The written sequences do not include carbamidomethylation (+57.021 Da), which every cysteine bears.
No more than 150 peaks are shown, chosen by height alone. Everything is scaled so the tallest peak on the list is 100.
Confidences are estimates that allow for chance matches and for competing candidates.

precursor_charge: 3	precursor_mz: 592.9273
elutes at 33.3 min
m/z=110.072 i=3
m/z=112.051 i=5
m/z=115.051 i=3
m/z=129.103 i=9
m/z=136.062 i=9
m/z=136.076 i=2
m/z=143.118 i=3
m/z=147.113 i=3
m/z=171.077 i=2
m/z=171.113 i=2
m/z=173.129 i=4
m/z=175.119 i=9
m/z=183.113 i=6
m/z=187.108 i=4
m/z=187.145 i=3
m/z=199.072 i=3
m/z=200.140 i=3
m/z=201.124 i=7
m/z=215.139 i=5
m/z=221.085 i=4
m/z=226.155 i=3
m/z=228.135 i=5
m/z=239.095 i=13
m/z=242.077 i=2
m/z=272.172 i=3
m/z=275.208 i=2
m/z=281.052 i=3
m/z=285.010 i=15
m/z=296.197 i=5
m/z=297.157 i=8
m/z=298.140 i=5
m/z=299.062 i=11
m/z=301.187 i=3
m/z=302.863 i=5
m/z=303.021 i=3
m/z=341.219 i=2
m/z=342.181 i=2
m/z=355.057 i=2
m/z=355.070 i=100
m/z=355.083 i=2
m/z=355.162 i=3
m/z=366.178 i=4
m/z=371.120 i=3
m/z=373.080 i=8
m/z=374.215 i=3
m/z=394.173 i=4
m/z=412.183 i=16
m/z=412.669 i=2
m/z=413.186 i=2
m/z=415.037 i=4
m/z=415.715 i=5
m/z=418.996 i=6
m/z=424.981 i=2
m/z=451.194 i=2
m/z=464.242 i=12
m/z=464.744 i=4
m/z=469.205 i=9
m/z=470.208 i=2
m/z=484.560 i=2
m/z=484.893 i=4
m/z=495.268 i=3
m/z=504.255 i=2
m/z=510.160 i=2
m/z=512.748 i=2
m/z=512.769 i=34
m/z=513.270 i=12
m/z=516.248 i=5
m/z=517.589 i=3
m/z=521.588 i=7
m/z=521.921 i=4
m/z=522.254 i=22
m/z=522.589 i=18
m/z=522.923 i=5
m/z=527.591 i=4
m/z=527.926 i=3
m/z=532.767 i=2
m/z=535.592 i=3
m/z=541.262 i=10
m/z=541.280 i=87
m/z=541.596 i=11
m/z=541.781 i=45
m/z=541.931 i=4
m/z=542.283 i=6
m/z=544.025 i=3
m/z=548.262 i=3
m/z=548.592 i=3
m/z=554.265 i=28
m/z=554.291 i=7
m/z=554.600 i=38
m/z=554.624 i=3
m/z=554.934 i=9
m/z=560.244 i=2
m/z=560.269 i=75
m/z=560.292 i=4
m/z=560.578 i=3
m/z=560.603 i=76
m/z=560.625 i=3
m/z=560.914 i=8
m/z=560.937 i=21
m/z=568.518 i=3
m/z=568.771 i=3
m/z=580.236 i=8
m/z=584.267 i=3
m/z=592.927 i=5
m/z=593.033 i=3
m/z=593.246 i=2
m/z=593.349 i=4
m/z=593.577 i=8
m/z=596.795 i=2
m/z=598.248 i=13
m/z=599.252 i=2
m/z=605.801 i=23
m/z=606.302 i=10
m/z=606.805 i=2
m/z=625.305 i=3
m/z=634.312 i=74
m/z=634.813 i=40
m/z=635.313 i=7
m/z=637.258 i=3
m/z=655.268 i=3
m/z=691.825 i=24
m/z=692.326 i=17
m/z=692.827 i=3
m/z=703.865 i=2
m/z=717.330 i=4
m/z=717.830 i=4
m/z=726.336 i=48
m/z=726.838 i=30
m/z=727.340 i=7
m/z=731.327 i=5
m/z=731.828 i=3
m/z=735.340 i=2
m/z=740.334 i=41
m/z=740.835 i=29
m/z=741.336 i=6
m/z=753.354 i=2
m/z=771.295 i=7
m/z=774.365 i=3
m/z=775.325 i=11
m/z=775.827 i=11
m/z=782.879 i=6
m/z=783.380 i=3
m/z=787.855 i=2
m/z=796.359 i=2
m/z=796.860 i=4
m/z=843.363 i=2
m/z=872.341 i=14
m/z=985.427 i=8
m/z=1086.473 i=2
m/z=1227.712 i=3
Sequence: GGLS(ph)DGEGPPGGRGEAQR
Probability correct: 0.99
Runners-up: none found
Calculated mass: 1775.7588 Da; Mass error: +0.7 ppm; Intensity explained: 44%; Backbone bonds with an ion: 11 of 17; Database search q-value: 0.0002; Protein: Synaptic vesicle glycoprotein 2A (SV2A, Q7L0J3); Position in protein: 124-141; Observed mass: 1775.760 Da
Annotated peaks:
b2 115.05
int. GL-CO 143.12
int. GL 171.11
y1 175.12
a3 200.14
b3 228.14
b4-H3PO4 297.16
y3 374.22
b5-H3PO4 412.18
b5-H3PO4 13C 413.19
y8(2+) 415.72
y9(2+) 464.24
y9(2+) 13C 464.74
b6-H3PO4 469.21
b6-H3PO4 13C 470.21
y10-NH3(2+) 504.26
b5 510.16
y10(2+) 512.77
y10(2+) 13C 513.27
y11-NH3(2+) 532.77
y11(2+) 541.28
y11(2+) 13C 541.78
y11(2+) 13C2 542.28
int. PGGRGE 554.27
parent(3+) 592.93
y12-H2O(2+) 596.80
b7-H3PO4 598.25
b7-H3PO4 13C 599.25
y12(2+) 605.80
y12(2+) 13C 606.30
y12(2+) 13C2 606.81
y13-H2O(2+) 625.31
y13(2+) 634.31
y13(2+) 13C 634.81
y13(2+) 13C2 635.31
b8-H3PO4 655.27
y14(2+) 691.83
y14(2+) 13C 692.33
y14(2+) 13C2 692.83
y15-H3PO4(2+) 726.34
y15-H3PO4(2+) 13C 726.84
y15-H3PO4(2+) 13C2 727.34
y15(2+) 775.33
y15(2+) 13C 775.83
y16-H3PO4(2+) 782.88
y16-H3PO4(2+) 13C 783.38

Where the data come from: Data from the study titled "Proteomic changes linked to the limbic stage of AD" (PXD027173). Sample origin: Homo sapiens. The sample: material: brain tissue, entorhinal cortex; clinical group: Alzheimer's disease (Braak stage III-IV); extract: Fe(III)-IMAC phosphopeptide enrichment. The protein sample was treated with trypsin for digestion. Which instrument and fragmentation? Q Exactive HF and HCD.